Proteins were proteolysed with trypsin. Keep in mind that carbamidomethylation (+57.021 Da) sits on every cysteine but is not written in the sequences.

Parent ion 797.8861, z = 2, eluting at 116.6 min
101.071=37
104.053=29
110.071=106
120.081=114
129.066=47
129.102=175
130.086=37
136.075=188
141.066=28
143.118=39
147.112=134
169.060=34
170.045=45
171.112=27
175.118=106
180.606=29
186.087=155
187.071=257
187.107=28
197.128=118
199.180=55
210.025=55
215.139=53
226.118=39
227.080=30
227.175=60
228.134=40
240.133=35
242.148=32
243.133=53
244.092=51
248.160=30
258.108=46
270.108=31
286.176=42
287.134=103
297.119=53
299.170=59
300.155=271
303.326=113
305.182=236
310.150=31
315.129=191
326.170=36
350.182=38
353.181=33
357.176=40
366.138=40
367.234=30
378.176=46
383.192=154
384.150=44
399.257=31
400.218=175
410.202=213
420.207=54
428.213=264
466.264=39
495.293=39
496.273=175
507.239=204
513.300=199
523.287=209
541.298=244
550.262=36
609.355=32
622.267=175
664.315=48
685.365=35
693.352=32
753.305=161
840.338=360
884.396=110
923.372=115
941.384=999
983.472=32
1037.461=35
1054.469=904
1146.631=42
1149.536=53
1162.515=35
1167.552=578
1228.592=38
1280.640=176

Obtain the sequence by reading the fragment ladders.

In neutral form, the 2+ precursor at m/z 797.8861 has a mass of 1593.758 Da.

y series, C-terminal residue first, counted from water plus a proton (19.018):
y1 147.112: +128.094 = K
y2 248.160: +101.048 = T
y3 305.182: +57.022 = G
y4 420.207: +115.025 = D
y5 507.239: +87.032 = S
y6 622.267: +115.028 = D
y7 753.305: +131.038 = M
y8 840.338: +87.033 = S
y9 941.384: +101.046 = T
y10 1054.469: +113.085 = L/I
y11 1167.552: +113.083 = L/I
y12 1280.640: +113.088 = L/I
Mass difference, last y ion to MH+: 314.12 = maybe Q + W; order not shown

For the b series, read from the N-terminus and start from a proton (1.007):
b 129.066: +128.059 = maybe Q, or A + G; order not shown
b 186.087: +57.021 = G
b 315.129: +129.042 = E
b 428.213: +113.084 = L/I
b 541.298: +113.085 = L/I

Putting the steps together: [gap 128.059]GELLLTSMDSDGTK. This is not a full sequence. Read L as L or I.

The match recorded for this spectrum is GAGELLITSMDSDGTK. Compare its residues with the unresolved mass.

128.059 Da is GA, whose residues add up to 128.059.
Total: 1593.756 Da calculated, 1593.758 Da from the precursor.

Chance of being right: 99%
Fragment ions:
  101.071 a2
  104.053 imm. M
  129.066 b2
  129.102 y1-H2O
  130.086 y1-NH3
  147.112 y1
  169.060 internal GE-H2O
  186.087 b3
  187.071 internal GE
  197.128 internal IT-H2O
  199.180 internal LL-CO
  215.139 internal IT
  227.175 internal LL
  243.133 internal EL
  248.160 y2
  258.108 internal AGE
  287.134 a4
  297.119 b4-H2O
  300.155 internal GEL
  305.182 y3
  315.129 b4
  400.218 a5
  410.202 b5-H2O
  420.207 y4
  428.213 b5
  507.239 y5
  513.300 a6
  523.287 b6-H2O
  541.298 b6
  622.267 y6
  753.305 y7
  840.338 y8
  923.372 y9-H2O
  941.384 y9
  1054.469 y10
  1149.536 y11-H2O
  1167.552 y11
  1280.640 y12